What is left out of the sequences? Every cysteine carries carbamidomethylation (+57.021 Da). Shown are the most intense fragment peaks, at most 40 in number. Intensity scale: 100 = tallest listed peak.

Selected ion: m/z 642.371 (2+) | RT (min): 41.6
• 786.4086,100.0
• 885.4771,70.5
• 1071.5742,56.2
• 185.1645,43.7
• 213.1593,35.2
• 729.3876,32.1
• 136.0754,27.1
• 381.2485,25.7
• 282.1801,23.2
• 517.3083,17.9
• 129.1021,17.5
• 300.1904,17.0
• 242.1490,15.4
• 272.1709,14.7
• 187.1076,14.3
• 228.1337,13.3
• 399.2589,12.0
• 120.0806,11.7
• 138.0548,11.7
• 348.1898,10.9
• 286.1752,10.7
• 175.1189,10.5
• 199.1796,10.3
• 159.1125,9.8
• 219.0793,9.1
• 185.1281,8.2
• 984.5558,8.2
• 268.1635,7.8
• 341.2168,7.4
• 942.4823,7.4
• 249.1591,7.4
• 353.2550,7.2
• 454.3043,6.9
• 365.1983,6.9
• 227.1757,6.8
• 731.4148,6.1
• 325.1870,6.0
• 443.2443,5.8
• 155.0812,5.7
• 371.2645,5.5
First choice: LVSVVGPDSVVGR
Assignment confidence: 99%
Runners-up: none found
PTMs: none
Calculated mass: 1282.7245 Da
Share of listed intensity explained: 72%
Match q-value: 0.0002
Peak labels: 155.0812: int GP | 159.1125: int VS-28 | 175.1189: y1 | 185.1645: a2 | 187.1076: int VS | 213.1593: b2 | 268.1635: int VSV-18 | 282.1801: b3-18 | 286.1752: int VSV | 300.1904: b3 | 365.1983: y7^2 | 371.2645: a4 | 381.2485: b4-18 | 399.2589: b4 | 443.2443: y9^2 | 517.3083: y5 | 729.3876: y7 | 786.4086: y8 | 885.4771: y9 | 984.5558: y10 | 1071.5742: y11

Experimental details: Proteolytic enzyme: trypsin. Fragment ions were generated by HCD.